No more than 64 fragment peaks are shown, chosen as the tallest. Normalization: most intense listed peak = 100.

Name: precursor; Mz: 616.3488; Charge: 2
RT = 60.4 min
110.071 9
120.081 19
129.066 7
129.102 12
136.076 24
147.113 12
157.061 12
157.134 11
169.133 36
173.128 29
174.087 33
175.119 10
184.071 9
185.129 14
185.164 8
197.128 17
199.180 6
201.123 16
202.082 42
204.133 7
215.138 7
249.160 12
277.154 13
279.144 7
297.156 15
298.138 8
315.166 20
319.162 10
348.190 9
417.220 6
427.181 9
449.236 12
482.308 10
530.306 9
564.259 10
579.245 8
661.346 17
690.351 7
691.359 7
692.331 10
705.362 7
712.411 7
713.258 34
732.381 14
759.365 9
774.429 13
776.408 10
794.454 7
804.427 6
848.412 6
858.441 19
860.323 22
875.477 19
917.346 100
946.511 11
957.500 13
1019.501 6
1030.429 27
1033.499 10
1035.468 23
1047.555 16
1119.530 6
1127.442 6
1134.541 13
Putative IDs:
  IATATLMLQNR (0.99)
PTMs: none | Elemental formula: C52H94N16O16S | Intensity explained: 13% | Cleavages seen: 8 of 10 | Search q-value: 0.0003 | Organism: Rattus norvegicus | Residues the ladder does not order: I1-A2, Q9-N10
Matched peaks: 157.134 -> a2 | 175.119 -> y1 | 185.129 -> b2 | 417.220 -> y3 | 530.306 -> y4 | 661.346 -> y5 | 774.429 -> y6 | 875.477 -> y7 | 946.511 -> y8 | 1047.555 -> y9
Looks chimeric with: NSLGFC(mmts)DTNSK, 2+, precursor 616.26. Ions: 147.113 -> y1 | 202.082 -> b2 | 315.166 -> b3 | 348.190 -> y3 | 449.236 -> y4 | 564.259 -> y5 | 713.258 -> y6 | 860.323 -> y7 | 917.346 -> y8 | 1030.429 -> y9

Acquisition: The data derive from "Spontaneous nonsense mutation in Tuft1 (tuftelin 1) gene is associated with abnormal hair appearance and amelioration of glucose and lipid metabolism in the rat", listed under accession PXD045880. The sample under study is from Rattus norvegicus. Recorded for this sample: strain: BXH6 recombinant inbred; material: liver; genotype: Tuft1 nonsense mutant. Cleaved with trypsin. Which instrument and fragmentation? Orbitrap Exploris 480 and HCD.